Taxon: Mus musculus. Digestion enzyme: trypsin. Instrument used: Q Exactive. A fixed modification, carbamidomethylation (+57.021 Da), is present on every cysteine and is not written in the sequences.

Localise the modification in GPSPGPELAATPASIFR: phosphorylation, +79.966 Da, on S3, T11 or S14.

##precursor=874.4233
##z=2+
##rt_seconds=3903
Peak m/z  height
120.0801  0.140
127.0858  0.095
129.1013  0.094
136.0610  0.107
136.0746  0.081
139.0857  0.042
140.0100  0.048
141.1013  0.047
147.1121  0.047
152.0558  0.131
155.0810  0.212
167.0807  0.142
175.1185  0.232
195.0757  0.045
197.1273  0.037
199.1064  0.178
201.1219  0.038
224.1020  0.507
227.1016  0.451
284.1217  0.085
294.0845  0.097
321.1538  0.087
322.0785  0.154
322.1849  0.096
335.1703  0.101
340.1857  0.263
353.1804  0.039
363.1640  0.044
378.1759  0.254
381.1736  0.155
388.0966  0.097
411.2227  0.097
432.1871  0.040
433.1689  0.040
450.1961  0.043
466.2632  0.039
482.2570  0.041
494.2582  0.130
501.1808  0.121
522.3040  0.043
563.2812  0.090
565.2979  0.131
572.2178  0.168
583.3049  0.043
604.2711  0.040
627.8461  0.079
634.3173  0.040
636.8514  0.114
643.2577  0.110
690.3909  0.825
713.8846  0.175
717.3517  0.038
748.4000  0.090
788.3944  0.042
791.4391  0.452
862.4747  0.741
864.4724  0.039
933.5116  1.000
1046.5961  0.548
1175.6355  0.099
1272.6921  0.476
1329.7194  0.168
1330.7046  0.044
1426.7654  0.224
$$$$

Ion evidence (y8 at 862.4747, y9 at 933.5116 and y10 at 1046.5961) fits S3, not T11. Supporting ion data: y6 at 690.3909, y8 at 862.4747 and y9 at 933.5116. Fit: S3, not S14. The modified site is S3, giving GPS(ph)PGPELAATPASIFR.

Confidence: very strong, 99%
Peaks accounted for:
imm. F: 120.0801
a2: 127.0858
b2: 155.0810
y1: 175.1185
int(TP): 199.1064
int(SI): 201.1219
b3-H3PO4: 224.1020
int(PE): 227.1016
int(GPE): 284.1217
a3: 294.0845
b4-H3PO4: 321.1538
b3: 322.0785
y2: 322.1849
int(PEL): 340.1857
b5-H3PO4: 378.1759
int(PGPE): 381.1736
int(PELA): 411.2227
int(PELAA): 482.2570
int(PGPEL): 494.2582
y4: 522.3040
int(PGPELA): 565.2979
int(PELAAT): 583.3049
b7-H3PO4: 604.2711
y12-H2O 2+: 627.8461
y12 2+: 636.8514
y6: 690.3909
y14 2+: 713.8846
b8-H3PO4: 717.3517
y15-H3PO4 2+: 748.4000
b9-H3PO4: 788.3944
y7: 791.4391
y8: 862.4747
y9: 933.5116
y10: 1046.5961
y11: 1175.6355
y12: 1272.6921
y13: 1329.7194
y14: 1426.7654